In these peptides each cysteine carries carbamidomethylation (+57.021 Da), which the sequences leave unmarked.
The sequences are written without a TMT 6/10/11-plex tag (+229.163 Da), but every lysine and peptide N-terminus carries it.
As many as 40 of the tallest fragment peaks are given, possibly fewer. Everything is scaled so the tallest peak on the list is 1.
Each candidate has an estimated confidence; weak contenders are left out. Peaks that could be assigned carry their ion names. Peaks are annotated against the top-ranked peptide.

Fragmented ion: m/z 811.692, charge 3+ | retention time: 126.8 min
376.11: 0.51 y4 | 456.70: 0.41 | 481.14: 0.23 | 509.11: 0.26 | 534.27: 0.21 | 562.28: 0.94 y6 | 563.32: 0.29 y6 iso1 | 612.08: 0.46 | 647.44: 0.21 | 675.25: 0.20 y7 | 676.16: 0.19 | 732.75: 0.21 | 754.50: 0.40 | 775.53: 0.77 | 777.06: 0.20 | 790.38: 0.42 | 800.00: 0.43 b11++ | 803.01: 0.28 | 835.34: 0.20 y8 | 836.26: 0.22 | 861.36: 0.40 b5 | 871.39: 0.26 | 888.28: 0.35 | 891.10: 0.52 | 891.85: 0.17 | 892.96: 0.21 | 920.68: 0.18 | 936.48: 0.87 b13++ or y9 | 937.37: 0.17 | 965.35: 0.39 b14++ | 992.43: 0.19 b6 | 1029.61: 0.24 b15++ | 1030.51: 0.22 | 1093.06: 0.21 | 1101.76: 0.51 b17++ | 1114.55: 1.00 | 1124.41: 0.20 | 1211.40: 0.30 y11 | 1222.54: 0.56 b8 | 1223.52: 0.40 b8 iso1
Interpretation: PYQGWMMVDCTCLGEGSGR
Assignment confidence: 0.90
Other contenders: none in contention
Formula: C99[13C]4H158N27[15N]O32S4
Calculated monoisotopic mass: 2432.0584 Da
Matched intensity: 45%
Backbone bonds with an ion: 9 of 18
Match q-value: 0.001
From protein: Fibronectin (FN1, P02751)
Position in protein: 204-222
Protein's organism: Homo sapiens
Neutral mass: 2432.054 Da
Order taken from the database: P1-W5, M7-V8, D9-T11, G16-S17, G18-R19

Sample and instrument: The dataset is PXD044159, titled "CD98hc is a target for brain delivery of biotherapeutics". The analysed material came from Homo sapiens. The sample was digested using trypsin. Measured on Orbitrap Fusion (CID). Low-resolution MS/MS; allow 0.5 m/z on fragment masses.